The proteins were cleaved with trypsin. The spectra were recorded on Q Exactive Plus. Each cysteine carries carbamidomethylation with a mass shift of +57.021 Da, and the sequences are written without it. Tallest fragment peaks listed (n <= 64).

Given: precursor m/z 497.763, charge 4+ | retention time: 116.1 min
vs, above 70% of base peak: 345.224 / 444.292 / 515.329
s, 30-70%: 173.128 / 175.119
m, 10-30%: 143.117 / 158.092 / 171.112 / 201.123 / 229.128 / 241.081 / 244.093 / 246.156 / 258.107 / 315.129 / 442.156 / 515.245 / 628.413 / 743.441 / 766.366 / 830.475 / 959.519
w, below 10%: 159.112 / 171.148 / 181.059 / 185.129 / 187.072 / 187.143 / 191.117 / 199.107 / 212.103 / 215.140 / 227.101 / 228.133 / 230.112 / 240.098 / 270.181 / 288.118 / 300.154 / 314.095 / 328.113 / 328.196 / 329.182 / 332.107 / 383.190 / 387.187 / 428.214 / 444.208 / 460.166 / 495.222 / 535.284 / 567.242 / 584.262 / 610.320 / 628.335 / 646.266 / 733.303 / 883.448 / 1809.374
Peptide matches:
- TVQDALSSVQESDIAVVAR (prob. 99%)
Calculated mass: 1987.0222 Da
Share of listed intensity explained: 87%
Bond coverage: 14 of 18
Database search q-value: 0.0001
Observed mass: 1987.023 Da
Fragment assignments: 143.117 (AV-CO internal), 158.092 (y1-NH3), 171.112 (AV internal), 173.128 (a2), 175.119 (y1), 185.129 (AL internal), 187.072 (DA internal), 201.123 (b2), 228.133 (VQ internal), 229.128 (y2-NH3), 230.112 (QE-CO internal), 240.098 (QE-H2O internal), 244.093 (QD internal), 246.156 (y2), 258.107 (QE internal), 270.181 (AVV internal), 300.154 (DAL internal), 315.129 (QDA internal), 328.196 (y3-NH3), 329.182 (b3), 332.107 (ESD internal), 345.224 (y3), 387.187 (DALS internal), 428.214 (QDAL internal), 444.208 (b4), 444.292 (y4), 460.166 (QESD internal), 515.245 (b5), 515.329 (y5), 535.284 (y10-H2O++), 610.320 (b6-H2O), 628.335 (b6), 628.413 (y6), 743.441 (y7), 830.475 (y8), 883.448 (b9-H2O), 959.519 (y9)